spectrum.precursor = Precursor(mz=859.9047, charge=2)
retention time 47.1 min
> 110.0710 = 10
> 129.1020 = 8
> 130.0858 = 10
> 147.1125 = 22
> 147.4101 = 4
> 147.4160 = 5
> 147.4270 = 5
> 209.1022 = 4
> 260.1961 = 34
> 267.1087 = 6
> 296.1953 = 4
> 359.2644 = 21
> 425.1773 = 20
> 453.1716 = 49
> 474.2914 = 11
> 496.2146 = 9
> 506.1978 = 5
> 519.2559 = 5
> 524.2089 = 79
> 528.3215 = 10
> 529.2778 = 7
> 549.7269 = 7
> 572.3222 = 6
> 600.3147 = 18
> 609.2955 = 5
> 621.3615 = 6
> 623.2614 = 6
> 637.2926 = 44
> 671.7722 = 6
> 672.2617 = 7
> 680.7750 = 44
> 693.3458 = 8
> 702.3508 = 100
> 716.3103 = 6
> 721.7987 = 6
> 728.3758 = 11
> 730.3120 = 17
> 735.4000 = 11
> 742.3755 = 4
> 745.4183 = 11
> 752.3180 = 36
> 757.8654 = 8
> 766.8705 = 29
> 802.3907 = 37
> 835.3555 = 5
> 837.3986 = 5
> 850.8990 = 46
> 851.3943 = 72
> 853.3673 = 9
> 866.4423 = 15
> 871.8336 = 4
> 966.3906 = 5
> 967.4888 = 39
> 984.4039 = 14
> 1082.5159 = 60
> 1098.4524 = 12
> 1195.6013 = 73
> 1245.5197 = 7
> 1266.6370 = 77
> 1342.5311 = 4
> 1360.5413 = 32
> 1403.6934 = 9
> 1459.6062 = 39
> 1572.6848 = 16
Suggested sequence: DAEHALDTMNFDVIK, probability 99%
Elemental formula: C74H115N19O26S | Calculated mass: 1717.7981 Da | Matched intensity: 92% | Backbone bonds with an ion: 14 of 14 | Residues the ladder does not order: none
Matched peaks:
* 147.1125 = y1
* 260.1961 = y2
* 359.2644 = y3
* 474.2914 = y4
* 621.3615 = y5
* 735.4000 = y6
* 866.4423 = y7
* 967.4888 = y8
* 1082.5159 = y9
* 1195.6013 = y10
* 1266.6370 = y11
* 1403.6934 = y12
* 702.3508 = y12 2+
* 766.8705 = y13 2+
* 802.3907 = y14 2+
* 453.1716 = b4
* 524.2089 = b5
* 637.2926 = b6
* 752.3180 = b7
* 853.3673 = b8
* 984.4039 = b9
* 1098.4524 = b10
* 549.7269 = b10 2+
* 1245.5197 = b11
* 623.2614 = b11 2+
* 1360.5413 = b12
* 680.7750 = b12 2+
* 1459.6062 = b13
* 730.3120 = b13 2+
* 1572.6848 = b14
* 129.1020 = y1-H2O
* 130.0858 = y1-NH3
* 693.3458 = y12-H2O 2+
* 757.8654 = y13-H2O 2+
* 506.1978 = b5-H2O
* 835.3555 = b8-H2O
* 966.3906 = b9-H2O
* 1342.5311 = b12-H2O
* 671.7722 = b12-H2O 2+
* 672.2617 = b12-NH3 2+
* 721.7987 = b13-NH3 2+
* 425.1773 = a4
* 496.2146 = a5
* 609.2955 = a6
* 850.8990 = precursor-H2O 2+
* 851.3943 = precursor-NH3 2+
* 209.1022 = int. HA
* 267.1087 = int. EH
* 110.0710 = imm H

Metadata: Recorded for this sample: run type: standard. Fragmentation was carried out by HCD. Origin: chemical peptide synthesis.